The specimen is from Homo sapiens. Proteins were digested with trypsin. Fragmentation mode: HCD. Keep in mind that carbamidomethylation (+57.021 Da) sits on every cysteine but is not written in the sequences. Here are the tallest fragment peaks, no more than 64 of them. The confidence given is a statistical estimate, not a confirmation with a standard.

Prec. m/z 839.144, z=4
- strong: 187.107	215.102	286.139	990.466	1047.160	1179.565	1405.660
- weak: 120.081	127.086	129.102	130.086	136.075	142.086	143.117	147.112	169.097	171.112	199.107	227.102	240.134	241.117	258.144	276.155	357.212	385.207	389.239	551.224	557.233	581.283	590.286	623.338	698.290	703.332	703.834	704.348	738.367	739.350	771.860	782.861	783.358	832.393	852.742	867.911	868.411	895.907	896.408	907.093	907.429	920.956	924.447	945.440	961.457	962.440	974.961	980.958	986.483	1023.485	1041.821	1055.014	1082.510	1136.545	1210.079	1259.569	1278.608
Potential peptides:
- DVAVSYYHFYHMAKVHPEPGTWDSFLEK, 0.99
Molecular formula: C158H217N37O43S
Calculated mass: 3352.5652 Da
Backbone bonds with an ion: 20 of 27
Source protein: Sulfotransferase 1A1 (SULT1A1, P50225)
Peak labels:
120.081	imm F
129.102	y1-18
130.086	y1-17
136.075	imm Y
143.117	internal VA-28
147.112	y1
171.112	internal VA
187.107	a2
199.107	internal PE-28
215.102	b2
227.102	internal PE
258.144	a3
276.155	y2
286.139	b3
357.212	a4
385.207	b4
389.239	y3
551.224	internal SYYH
557.233	internal PGTWD
581.283	y10-18^2
590.286	y10^2
623.338	y5
703.332	y12^2
703.834	y12^2 M+1
738.367	y6
771.860	y13^2
852.742	y21^3
907.093	y22^3
907.429	y22^3 M+1
920.956	y16^2
924.447	y7
961.457	y23^3
974.961	b16^2
986.483	y17^2
990.466	y24^3
1023.485	b17^2
1047.160	y26^3
1055.014	y18^2
1179.565	y10
1210.079	y20^2
1278.608	y21^2
1405.660	y12